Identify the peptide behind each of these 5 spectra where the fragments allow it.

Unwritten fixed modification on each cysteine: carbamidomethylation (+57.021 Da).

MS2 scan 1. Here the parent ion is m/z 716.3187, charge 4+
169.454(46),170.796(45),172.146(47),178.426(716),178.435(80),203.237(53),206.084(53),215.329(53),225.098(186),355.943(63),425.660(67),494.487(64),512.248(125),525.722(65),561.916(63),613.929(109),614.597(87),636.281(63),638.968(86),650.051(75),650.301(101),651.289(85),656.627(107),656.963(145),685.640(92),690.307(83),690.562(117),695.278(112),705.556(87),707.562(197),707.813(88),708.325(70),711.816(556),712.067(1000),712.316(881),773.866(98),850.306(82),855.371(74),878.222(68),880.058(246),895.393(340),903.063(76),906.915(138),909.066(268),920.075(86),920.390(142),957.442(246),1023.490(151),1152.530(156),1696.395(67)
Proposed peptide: HSSYSCQVTHEGHTVEKSLSRADCS
Probability correct: 0.90
Calculated mass: 2861.2457 Da | Error: -0.0 ppm | Cleavages seen: 11 of 24
Fragment ions:
169.454(46) ?,170.796(45) ?,172.146(47) ?,178.426(716) ?,178.435(80) ?,203.237(53) ?,206.084(53) ?,215.329(53) ?,225.098(186) b2,355.943(63) ?,425.660(67) b7++,494.487(64) ?,512.248(125) y9++,525.722(65) b9++,561.916(63) ?,613.929(109) b16+++,614.597(87) ?,636.281(63) ?,638.968(86) ?,650.051(75) ?,650.301(101) ?,651.289(85) ?,656.627(107) b17+++,656.963(145) b17+++ 13C,685.640(92) b18+++,690.307(83) ?,690.562(117) ?,695.278(112) y6,705.556(87) ?,707.562(197) ?,707.813(88) ?,708.325(70) ?,711.816(556) precursor-H2O++++,712.067(1000) precursor-NH3++++,712.316(881) precursor-NH3++++ 13C,773.866(98) y14++,850.306(82) ?,855.371(74) ?,878.222(68) ?,880.058(246) y23+++,895.393(340) y8,903.063(76) ?,906.915(138) y16++,909.066(268) y24+++,920.075(86) ?,920.390(142) b16++,957.442(246) y17++,1023.490(151) y9,1152.530(156) y10,1696.395(67) ?

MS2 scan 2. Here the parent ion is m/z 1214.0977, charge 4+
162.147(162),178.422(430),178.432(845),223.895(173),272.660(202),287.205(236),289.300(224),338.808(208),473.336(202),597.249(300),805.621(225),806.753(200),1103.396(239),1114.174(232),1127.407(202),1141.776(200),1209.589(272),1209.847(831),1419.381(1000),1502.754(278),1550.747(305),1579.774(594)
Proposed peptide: no reliable match

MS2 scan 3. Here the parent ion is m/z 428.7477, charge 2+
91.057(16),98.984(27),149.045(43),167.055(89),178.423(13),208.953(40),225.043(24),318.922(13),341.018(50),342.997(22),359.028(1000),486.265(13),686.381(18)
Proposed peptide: GLLSDPVR
Probability correct: 0.70
Fragment ions:
91.057(16) ?,98.984(27) ?,149.045(43) ?,167.055(89) ?,178.423(13) ?,208.953(40) ?,225.043(24) ?,318.922(13) ?,341.018(50) ?,342.997(22) ?,359.028(1000) ?,486.265(13) b5,686.381(18) y6

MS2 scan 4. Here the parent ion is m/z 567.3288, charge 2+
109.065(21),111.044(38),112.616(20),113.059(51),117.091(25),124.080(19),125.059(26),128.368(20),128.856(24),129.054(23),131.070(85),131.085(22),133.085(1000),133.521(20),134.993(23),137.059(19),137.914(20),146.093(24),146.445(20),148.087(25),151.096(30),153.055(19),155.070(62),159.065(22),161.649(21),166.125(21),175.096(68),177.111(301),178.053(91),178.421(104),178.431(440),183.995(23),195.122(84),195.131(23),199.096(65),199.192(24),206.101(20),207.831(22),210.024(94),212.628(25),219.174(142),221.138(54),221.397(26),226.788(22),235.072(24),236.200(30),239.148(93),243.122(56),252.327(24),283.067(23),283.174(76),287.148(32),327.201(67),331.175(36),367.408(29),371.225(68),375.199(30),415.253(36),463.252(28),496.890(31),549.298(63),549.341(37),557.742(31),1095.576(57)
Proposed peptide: unassigned

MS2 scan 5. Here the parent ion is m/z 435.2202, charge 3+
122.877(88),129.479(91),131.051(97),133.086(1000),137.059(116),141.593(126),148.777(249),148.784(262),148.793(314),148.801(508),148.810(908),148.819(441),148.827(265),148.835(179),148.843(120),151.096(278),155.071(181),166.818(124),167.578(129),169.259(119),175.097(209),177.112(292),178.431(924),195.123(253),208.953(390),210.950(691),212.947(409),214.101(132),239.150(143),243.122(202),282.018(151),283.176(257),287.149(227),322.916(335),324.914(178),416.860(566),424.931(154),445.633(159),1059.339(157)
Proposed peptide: unknown

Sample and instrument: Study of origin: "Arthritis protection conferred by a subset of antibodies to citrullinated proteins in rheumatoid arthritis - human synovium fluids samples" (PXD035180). The sample was obtained from Homo sapiens. The peptides come from proteins digested with trypsin. For these measurements the instrument was Orbitrap Fusion Lumos and fragmentation was done by HCD.